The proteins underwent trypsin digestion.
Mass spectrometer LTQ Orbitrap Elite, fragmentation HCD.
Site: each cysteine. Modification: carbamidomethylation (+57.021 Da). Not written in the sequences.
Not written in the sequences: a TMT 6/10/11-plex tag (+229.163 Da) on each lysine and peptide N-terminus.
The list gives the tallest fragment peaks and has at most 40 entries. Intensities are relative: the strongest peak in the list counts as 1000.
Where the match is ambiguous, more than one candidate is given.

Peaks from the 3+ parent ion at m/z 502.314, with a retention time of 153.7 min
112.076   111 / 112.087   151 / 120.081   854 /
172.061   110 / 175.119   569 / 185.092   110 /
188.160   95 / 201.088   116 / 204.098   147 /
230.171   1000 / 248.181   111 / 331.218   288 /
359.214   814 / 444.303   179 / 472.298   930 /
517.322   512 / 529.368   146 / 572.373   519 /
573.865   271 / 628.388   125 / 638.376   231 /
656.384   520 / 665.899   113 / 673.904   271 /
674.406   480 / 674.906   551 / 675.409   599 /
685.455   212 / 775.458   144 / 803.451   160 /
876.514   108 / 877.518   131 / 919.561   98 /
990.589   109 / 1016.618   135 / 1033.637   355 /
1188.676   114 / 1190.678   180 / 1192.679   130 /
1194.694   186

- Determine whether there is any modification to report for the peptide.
  No, none to report.

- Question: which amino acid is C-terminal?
  Arginine (R)

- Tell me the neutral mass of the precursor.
  Applying (m/z − 1.00728) × 3 yields 1503.920 Da.

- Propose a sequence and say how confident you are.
  1. ELPSFLGKR	confident, 99%

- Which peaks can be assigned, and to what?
  tag ion	230.17
b2	472.30
immonium F	120.08
b1	359.21
y1	175.12
b4	656.38
y3-NH3	572.37
y7(2+)	517.32
y7	1033.64
a1	331.22
y8(2+)	573.87
b4-H2O	638.38
y4-NH3	685.46
a2	444.30
b5	803.45
immonium R-NH3	112.09
a5	775.46
y7-NH3	1016.62
a4	628.39
int(PS)	185.09
y6-NH3	919.56

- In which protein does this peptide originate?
  Protein S100-A4 (S100a4, P07091), residues 41 to 49.

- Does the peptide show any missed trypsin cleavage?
  Number missed: 1, directly after K8.

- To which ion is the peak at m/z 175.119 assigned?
  The ion y1 gives the peak at m/z 175.119; it corresponds to the last residue (R), charge 1+.

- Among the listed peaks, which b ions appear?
  b1, b2, b4 and b5.